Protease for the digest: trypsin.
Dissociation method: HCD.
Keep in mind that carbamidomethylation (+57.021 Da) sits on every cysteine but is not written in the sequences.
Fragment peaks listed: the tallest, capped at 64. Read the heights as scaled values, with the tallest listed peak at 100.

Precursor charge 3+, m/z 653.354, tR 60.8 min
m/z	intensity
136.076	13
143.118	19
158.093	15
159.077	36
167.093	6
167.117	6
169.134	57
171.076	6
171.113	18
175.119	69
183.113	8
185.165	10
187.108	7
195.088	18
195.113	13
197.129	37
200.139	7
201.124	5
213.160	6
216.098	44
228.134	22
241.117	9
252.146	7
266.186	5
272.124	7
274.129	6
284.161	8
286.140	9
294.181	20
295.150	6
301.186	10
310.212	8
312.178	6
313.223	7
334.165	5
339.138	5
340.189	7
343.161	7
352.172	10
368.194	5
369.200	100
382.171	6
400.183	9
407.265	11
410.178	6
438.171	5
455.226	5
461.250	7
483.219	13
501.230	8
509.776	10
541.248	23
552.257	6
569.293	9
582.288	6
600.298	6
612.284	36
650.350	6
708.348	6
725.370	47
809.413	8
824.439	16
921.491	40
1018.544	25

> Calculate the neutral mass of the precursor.
Using (m/z − 1.00728) × 3, the mass is 1957.040 Da.

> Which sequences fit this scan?
TGGLGDVLGGLPPVLAGN(deam)GHR (near certain, 98%)

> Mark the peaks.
{"175.119": "y1", "312.178": "y2", "369.200": "y3", "541.248": "y5", "612.284": "y6", "725.370": "y7", "824.439": "y8", "921.491": "y9", "461.250": "y9++", "1018.544": "y10", "509.776": "y10++", "159.077": "b2", "216.098": "b3", "501.230": "b6", "600.298": "b7", "158.093": "y1-NH3", "295.150": "y2-NH3", "352.172": "y3-NH3", "708.348": "y7-NH3", "368.194": "b5-H2O", "483.219": "b6-H2O", "582.288": "b7-H2O", "809.413": "b10-H2O", "143.118": "GL-CO internal", "167.093": "GH-CO internal", "167.117": "PP-CO internal", "169.134": "PV-CO internal", "171.113": "GL internal", "185.165": "VL-CO internal", "195.088": "GH internal", "195.113": "PP internal", "197.129": "PV internal", "213.160": "VL internal", "228.134": "GGL internal", "272.124": "GDV internal", "286.140": "LGD internal", "294.181": "PPV internal", "310.212": "PVL internal", "343.161": "GLGD internal", "407.265": "LPPV internal"}

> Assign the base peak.
m/z 369.200 is due to y3, that is, the last 3 residues (GHR), charge 1+.

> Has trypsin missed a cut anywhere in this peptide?
Missed sites: 0.

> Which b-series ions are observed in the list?
b2, b3, b6 and b7.

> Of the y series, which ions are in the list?
y1, y2, y3, y5, y6, y7, y8, y9 and y10.